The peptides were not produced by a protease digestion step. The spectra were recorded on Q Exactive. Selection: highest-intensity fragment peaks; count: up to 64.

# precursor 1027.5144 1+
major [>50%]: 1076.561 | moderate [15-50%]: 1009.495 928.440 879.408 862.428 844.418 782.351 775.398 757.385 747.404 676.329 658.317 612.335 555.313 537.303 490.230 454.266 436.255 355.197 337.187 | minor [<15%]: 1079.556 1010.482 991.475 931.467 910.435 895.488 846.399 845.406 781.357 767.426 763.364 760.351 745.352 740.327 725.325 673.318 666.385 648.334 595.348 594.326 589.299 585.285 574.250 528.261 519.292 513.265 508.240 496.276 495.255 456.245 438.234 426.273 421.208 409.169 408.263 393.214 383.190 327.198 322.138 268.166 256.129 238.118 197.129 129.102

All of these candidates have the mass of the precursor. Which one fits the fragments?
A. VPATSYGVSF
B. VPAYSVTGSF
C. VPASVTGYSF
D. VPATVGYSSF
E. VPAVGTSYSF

It's C: VPASVTGYSF. A count of matched b and y ions gives 8 for A, 6 for B, 12 for C, 6 for D and 7 for E.

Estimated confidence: 0.99
Peak annotations: {"574.250": "y(5)+", "673.318": "y(6)+", "760.351": "y(7)+", "928.440": "y(9)+", "197.129": "b(2)+", "268.166": "b(3)+", "355.197": "b(4)+", "454.266": "b(5)+", "555.313": "b(6)+", "612.335": "b(7)+", "775.398": "b(8)+", "862.428": "b(9)+", "910.435": "y(9)-H2O+", "436.255": "b(5)-H2O+", "537.303": "b(6)-H2O+", "594.326": "b(7)-H2O+", "757.385": "b(8)-H2O+", "844.418": "b(9)-H2O+", "426.273": "a(5)+", "747.404": "a(8)+", "1009.495": "precursor-H2O+", "1010.482": "precursor-NH3+", "238.118": "int PAS-H2O", "256.129": "int PAS", "322.138": "int TGY", "409.169": "int TGYS", "421.208": "int VTGY", "456.245": "int PASVT", "513.265": "int PASVTG"}